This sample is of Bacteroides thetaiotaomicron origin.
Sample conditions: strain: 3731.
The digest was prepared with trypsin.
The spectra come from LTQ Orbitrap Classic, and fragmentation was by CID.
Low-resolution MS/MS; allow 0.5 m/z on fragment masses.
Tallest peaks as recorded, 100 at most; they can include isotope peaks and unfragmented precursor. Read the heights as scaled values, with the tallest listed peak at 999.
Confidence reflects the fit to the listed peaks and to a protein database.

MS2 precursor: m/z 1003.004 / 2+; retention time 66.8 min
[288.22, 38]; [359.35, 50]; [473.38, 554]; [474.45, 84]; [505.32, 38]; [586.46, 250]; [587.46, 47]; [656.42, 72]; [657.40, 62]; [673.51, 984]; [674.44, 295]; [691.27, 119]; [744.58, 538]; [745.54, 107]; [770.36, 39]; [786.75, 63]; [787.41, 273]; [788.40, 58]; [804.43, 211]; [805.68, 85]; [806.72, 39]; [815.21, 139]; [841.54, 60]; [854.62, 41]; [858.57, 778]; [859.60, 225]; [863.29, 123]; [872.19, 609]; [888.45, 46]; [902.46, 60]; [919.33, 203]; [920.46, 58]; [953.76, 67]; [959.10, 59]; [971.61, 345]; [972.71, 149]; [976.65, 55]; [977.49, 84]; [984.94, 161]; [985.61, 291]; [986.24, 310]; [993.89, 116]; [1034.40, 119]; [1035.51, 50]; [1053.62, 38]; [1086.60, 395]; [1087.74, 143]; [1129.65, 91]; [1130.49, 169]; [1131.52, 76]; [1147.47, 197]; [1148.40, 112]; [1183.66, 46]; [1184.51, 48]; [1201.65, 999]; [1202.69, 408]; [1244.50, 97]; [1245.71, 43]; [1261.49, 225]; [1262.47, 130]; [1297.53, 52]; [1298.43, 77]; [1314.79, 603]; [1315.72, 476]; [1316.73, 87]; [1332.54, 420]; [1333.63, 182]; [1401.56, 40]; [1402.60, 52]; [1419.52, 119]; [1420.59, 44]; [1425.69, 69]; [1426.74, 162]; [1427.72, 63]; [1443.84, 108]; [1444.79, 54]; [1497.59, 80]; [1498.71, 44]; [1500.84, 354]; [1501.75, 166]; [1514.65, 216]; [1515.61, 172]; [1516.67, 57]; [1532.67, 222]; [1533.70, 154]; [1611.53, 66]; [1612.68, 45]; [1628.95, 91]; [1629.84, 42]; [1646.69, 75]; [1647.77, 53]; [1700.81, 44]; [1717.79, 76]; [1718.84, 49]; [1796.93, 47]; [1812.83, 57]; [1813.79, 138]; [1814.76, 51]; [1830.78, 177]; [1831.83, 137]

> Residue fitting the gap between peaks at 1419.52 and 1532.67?
The peaks are 113.15 apart, matching leucine or isoleucine (L/I) with residue mass 113.08.

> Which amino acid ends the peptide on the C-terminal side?
R = arginine.

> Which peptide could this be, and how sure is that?
VYNQGEIDDLNASINALR 99%

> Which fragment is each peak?
m/z 1201.65: y11
m/z 673.51: y6
m/z 858.57: y8
m/z 872.19: y16^2
m/z 1314.79: y12
m/z 473.38: y4
m/z 744.58: y7
m/z 1315.72: y12 isotope
m/z 1332.54: b12
m/z 1202.69: y11 isotope
m/z 1086.60: y10
m/z 1500.84: y14
m/z 971.61: y9
m/z 787.41: b7-NH3
m/z 586.46: y5
m/z 859.60: y8 isotope
m/z 1261.49: b11
m/z 1532.67: b14
m/z 1514.65: b14-H2O
m/z 804.43: b7
m/z 919.33: b8
m/z 1147.47: b10
m/z 1333.63: b12 isotope
m/z 1830.78: b17
m/z 1515.61: b14-H2O isotope
m/z 1130.49: b10-NH3
m/z 1501.75: y14 isotope
m/z 1426.74: y13-NH3
m/z 1533.70: b14 isotope
m/z 972.71: y9 isotope
m/z 1087.74: y10 isotope
m/z 815.21: y15^2
m/z 1813.79: b17-NH3
m/z 1831.83: b17 isotope
m/z 1262.47: b11 isotope
m/z 1034.40: b9
m/z 1419.52: b13
m/z 691.27: b6
m/z 993.89: parent-H2O^2
m/z 1148.40: b10 isotope
m/z 1443.84: y13
m/z 745.54: y7 isotope
m/z 1244.50: b11-NH3
m/z 1129.65: b10-H2O
m/z 1628.95: y15
m/z 474.45: y4 isotope
m/z 1131.52: b10-NH3 isotope
m/z 1717.79: b16
m/z 1646.69: b15
m/z 656.42: y6-NH3
m/z 1425.69: y13-H2O
m/z 1427.72: y13-NH3 isotope
m/z 841.54: y8-NH3
m/z 902.46: b8-NH3
m/z 920.46: b8 isotope
m/z 788.40: b7-NH3 isotope
m/z 1812.83: b17-H2O
m/z 1444.79: y13 isotope
m/z 1647.77: b15 isotope
m/z 1402.60: b13-NH3
m/z 1814.76: b17-NH3 isotope
m/z 1035.51: b9 isotope
m/z 1718.84: b16 isotope
m/z 1184.51: y11-NH3
m/z 587.46: y5 isotope
m/z 1183.66: y11-H2O
m/z 1420.59: b13 isotope
m/z 1700.81: b16-NH3
m/z 1401.56: b13-H2O
m/z 505.32: b4
m/z 288.22: y2

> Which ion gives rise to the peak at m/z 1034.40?
The peak at m/z 1034.40 is assigned to b9, which represents the first 9 residues (VYNQGEIDD), charge 1+.

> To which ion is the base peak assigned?
m/z 1201.65 is assigned as y11, that is, the last 11 residues (DDLNASINALR), charge 1+.